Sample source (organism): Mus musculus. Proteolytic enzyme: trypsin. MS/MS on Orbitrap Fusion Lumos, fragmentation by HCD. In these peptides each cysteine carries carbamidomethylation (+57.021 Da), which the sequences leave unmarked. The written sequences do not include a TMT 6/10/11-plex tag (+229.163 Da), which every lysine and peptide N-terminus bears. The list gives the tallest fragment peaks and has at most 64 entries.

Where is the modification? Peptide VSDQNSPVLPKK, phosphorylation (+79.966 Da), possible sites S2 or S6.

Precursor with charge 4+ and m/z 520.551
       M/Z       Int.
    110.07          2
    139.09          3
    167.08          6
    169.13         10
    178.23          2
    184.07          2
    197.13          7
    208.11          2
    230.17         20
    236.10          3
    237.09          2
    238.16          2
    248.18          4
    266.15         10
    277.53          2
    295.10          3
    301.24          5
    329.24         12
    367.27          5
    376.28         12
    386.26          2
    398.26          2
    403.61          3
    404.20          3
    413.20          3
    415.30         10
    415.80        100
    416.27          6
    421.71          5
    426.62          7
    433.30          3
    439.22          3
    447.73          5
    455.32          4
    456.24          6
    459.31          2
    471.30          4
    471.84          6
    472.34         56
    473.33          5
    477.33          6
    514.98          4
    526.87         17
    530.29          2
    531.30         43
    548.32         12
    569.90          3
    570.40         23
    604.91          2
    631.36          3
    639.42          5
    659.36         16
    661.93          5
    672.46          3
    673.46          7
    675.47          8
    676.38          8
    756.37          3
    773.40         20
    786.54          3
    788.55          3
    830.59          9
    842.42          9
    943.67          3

Modification site S6, peptide VSDQNS[+79.9663]PVLPKK. S6 fits b3 at 531.30, b4 at 659.36 and b5 at 773.40; the alternative, S2, fails to.

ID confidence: confident
Peaks accounted for:
169.13: internal PV-CO
197.13: internal PV
230.17: intact tag
277.53: y3^3+
301.24: a1
329.24: b1
367.27: y2^2+
376.28: y1
398.26: b2-H2O
415.80: y3^2+
416.27: b2
455.32: internal PK
472.34: y4^2+
531.30: b3
570.40: y6^2+
604.91: y7-H3PO4^2+
631.36: a4
659.36: b4
661.93: y8-H3PO4^2+
756.37: b5-NH3
773.40: b5
830.59: y3
842.42: b6-H3PO4
943.67: y4